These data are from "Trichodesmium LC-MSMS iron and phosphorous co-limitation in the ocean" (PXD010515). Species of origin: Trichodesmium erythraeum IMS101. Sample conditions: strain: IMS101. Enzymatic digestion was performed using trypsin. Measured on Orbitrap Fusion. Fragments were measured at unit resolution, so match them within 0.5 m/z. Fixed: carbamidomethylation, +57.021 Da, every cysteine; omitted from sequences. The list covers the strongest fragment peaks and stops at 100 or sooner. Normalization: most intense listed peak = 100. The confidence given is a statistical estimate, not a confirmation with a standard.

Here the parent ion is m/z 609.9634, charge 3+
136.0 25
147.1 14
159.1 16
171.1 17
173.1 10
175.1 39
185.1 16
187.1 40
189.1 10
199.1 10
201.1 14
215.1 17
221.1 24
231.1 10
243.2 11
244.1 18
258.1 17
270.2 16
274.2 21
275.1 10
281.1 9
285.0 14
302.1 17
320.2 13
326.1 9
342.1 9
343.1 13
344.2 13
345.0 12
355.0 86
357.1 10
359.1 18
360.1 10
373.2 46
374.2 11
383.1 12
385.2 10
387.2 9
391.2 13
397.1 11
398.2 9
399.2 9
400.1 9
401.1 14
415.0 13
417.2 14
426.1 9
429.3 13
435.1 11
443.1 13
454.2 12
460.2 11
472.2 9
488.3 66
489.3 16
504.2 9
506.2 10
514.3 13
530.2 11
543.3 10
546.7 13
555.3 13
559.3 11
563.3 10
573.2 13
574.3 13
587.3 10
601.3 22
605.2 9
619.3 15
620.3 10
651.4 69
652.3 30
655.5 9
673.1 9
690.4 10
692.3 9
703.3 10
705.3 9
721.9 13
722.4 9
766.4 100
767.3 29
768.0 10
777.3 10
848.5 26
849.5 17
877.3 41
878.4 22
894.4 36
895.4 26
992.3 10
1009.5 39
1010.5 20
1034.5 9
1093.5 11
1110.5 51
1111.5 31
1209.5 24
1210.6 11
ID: ADAFTLVTDQDYDVVR
Certainty: very high
Intensity explained: 45%
Backbone bonds with an ion: 13 of 15
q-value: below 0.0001
From protein: Phosphonate ABC transporter, periplasmic phosphonate-binding protein (Tery_0366, Q119I9)
Protein positions: 268-283
Protein's organism: Trichodesmium erythraeum
Precursor neutral mass: 1826.868 Da
Annotation: 136.0 imm Y; 159.1 a2; 175.1 y1; 187.1 b2; 258.1 b3; 274.2 y2; 373.2 y3; 374.2 y3 13C; 488.3 y4; 489.3 y4 13C; 506.2 b5; 601.3 b6-H2O; 605.2 y10++; 619.3 b6; 651.4 y5; 652.3 y5 13C; 690.4 a7; 766.4 y6; 767.3 y6 13C; 894.4 y7; 895.4 y7 13C; 1009.5 y8; 1010.5 y8 13C; 1110.5 y9; 1111.5 y9 13C; 1209.5 y10; 1210.6 y10 13C